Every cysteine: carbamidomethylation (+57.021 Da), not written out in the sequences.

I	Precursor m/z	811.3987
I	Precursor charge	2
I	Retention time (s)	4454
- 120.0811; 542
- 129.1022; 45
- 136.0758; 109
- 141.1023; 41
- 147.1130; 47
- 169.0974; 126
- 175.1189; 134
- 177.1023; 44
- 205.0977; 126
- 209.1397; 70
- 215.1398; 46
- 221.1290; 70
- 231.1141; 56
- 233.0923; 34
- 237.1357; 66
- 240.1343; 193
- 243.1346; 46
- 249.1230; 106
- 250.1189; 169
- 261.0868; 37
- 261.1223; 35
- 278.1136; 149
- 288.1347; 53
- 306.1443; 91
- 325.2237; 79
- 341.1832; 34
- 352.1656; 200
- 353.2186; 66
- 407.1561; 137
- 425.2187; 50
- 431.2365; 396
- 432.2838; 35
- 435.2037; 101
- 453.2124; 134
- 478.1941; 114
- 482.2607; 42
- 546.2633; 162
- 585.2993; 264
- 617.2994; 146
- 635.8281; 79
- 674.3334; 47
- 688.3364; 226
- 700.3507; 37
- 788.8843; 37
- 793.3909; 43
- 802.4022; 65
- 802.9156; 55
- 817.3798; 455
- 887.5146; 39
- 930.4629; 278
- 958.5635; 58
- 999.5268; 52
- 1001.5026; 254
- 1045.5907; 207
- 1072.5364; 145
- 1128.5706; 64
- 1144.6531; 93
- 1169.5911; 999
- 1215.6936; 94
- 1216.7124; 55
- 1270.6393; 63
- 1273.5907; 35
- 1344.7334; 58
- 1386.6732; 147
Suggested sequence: FGFTPAAIEAADNAAR
ID confidence: secure
Alternatives: none close
Modified residues: none; Elemental formula: C72H108N20O23; Calculated monoisotopic mass: 1620.7896 Da; Precursor mass error: -4.2 ppm; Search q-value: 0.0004; Order not shown by the fragments: F1-G2, N13-A15
Interpreted peaks:
F immonium	120.0811
internal PA-CO	141.1023
internal PA	169.0974
y1	175.1189
a2	177.1023
b2	205.0977
internal IE-CO	215.1398
internal FT-CO	221.1290
internal FT-H2O	231.1141
internal PAA	240.1343
internal IE	243.1346
internal FT	249.1230
internal GFT-H2O	288.1347
internal GFT	306.1443
internal TPAA	341.1832
b3	352.1656
internal PAAI	353.2186
a4	425.2187
y4	431.2365
b4-H2O	435.2037
b4	453.2124
internal PAAIE	482.2607
y5	546.2633
y12^2	585.2993
y6	617.2994
y13^2	635.8281
b7-H2O	674.3334
y7	688.3364
y14-H2O^2	700.3507
precursor-H2O^2	802.4022
y8	817.3798
y9	930.4629
y10	1001.5026
y11	1072.5364
y12	1169.5911
y13	1270.6393

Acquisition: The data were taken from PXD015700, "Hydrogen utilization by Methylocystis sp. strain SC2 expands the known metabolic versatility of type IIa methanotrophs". Sample from Methylocystis hydrogenophila. Sample conditions: strain: SC2; material: cells. Proteins were cut into peptides with trypsin. Spectrometer: Q Exactive.